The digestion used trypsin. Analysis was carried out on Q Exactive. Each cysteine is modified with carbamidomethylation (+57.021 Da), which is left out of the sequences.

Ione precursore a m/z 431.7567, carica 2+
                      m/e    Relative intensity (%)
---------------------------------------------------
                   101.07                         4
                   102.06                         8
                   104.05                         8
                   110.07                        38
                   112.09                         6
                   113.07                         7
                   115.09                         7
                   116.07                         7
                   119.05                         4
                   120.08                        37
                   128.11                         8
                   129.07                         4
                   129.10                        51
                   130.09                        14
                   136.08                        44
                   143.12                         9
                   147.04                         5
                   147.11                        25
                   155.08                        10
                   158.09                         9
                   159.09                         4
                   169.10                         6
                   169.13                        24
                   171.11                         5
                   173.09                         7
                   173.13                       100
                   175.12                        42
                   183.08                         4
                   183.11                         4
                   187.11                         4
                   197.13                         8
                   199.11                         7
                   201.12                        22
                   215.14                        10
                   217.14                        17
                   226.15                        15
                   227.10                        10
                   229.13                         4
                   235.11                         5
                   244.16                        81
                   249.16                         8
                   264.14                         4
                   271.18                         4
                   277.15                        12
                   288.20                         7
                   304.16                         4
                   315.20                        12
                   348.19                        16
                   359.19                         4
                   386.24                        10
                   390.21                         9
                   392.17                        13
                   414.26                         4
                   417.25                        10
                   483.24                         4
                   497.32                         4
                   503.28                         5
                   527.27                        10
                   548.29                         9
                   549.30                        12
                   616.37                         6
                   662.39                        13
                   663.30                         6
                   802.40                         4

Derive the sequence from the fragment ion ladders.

The precursor appears at m/z 431.7567 with charge 2+; its neutral mass is 861.499 Da.

y series read C-terminus first; origin at water plus a proton (19.018):
y1 147.11: +128.09 = K
y2 244.16: +97.05 = P
y3 315.20: +71.04 = A
y4 386.24: +71.04 = A
y5 549.30: +163.06 = Y
y6 662.39: +113.09 = L/I
Going from the last y ion to the whole peptide (MH+): 200.12 = possibly L/I + S, or T + V

Putting the steps together: {200.12}LYAAPK. This is not a full sequence. Any L could be I.

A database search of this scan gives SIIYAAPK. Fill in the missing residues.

200.12: SI, 200.116 by calculation
Whole peptide: calculated 861.496 Da, measured 861.499.

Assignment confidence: very high
Marked peaks: 129.10 is y1-H2O, 130.09 is y1-NH3, 136.08 is Y immonium, 147.11 is y1, 173.13 is a2, 183.11 is b2-H2O, 201.12 is b2, 226.15 is y2-H2O, 244.16 is y2, 315.20 is y3, 348.19 is IYA internal, 386.24 is y4, 549.30 is y5, 662.39 is y6